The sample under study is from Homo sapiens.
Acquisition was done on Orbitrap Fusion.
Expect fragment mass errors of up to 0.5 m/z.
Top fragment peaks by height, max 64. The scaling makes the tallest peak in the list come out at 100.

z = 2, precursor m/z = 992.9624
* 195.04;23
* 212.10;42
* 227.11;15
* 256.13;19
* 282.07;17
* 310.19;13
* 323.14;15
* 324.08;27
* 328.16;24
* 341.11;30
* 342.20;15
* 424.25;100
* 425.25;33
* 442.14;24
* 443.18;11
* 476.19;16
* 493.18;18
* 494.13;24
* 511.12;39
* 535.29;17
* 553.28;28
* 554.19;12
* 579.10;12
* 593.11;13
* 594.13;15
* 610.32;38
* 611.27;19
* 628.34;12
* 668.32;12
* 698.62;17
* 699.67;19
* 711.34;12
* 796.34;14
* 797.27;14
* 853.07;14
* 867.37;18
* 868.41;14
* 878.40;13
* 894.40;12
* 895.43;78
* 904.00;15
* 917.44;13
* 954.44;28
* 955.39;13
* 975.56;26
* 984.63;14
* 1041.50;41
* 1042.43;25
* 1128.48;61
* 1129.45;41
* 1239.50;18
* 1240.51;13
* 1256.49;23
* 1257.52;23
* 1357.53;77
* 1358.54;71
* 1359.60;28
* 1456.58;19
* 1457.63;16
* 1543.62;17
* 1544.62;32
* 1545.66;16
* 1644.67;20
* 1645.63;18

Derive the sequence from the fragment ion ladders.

The uncharged mass of the precursor at m/z 992.9624 (2+) is 1983.910 Da.

y-ion ladder, read starting at the C-terminus, from H2O plus a proton (19.018):
y? 256.13: +237.11 = residues left unassigned
y? 424.25: +168.12 = a gap that may be A + P (this step gives no order)
y? 553.28: +129.03 = E
y? 668.32: +115.04 = D
y? 796.34: +128.02 = K/Q
y? 867.37: +71.03 = A
y? 954.44: +87.07 = S
y? 1041.50: +87.06 = S
y? 1128.48: +86.98 = S
y? 1256.49: +128.01 = K/Q
y? 1357.53: +101.04 = T
y? 1456.58: +99.05 = V
y? 1644.67: +188.09 = a gap that may be G + M, or S + T (this step gives no order)
Going from the last y ion to the whole peptide (MH+): 340.25 = residues left unassigned

b series | from N-terminus | start H+ (1.007):
b2 212.10: +211.09 = a gap that may be N + P (this step gives no order)
b3 341.11: +129.01 = E
b4 442.14: +101.03 = T
b? 628.34: +186.20 = a gap that may be W, or A + D, or E + G, or S + V (this step gives no order)

b 442.14 plus y 1456.58 differs from the neutral mass plus two protons by 87.20 = S

What the steps support is <gap 211.09>ETSVT(K/Q)SSSA(K/Q)DE<gap 168.12><gap 237.11>; they leave the rest open.

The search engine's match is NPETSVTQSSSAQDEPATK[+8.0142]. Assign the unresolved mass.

211.09 Da is NP, whose residues add up to 211.096.
168.12 Da is PA, whose residues add up to 168.090.
237.11 Da is TK[+8.0142], whose residues add up to 237.157.
Total: 1983.911 Da calculated, 1983.910 Da from the precursor.

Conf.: 99%
Peak annotations: 424.25 y4 | 1357.53 y13 | 1358.54 y13+i | 1128.48 y11 | 212.10 b2 | 1041.50 y10 | 1129.45 y11+i | 511.12 b5-18 | 610.32 b6-18 | 425.25 y4+i | 1544.62 b15-17 | 341.11 b3 | 553.28 y5 | 954.44 y9 | 324.08 b3-17 | 1042.43 y10+i | 442.14 b4 | 1256.49 y12 | 1257.52 y12+i | 195.04 b2-17 | 1644.67 y16 | 256.13 y2 | 1456.58 y14 | 867.37 y8 | 1645.63 y16+i | 1239.50 y12-17 | 1543.62 y15 or b15-18 | 535.29 y5-18 | 1457.63 y14+i | 1545.66 b15-17+i | 323.14 b3-18 | 796.34 y7 | 955.39 y9+i | 1240.51 y12-17+i | 878.40 y17-18^2 | 310.19 y3-17 | 711.34 b7-18 | 628.34 b6 | 554.19 y5+i | 668.32 y6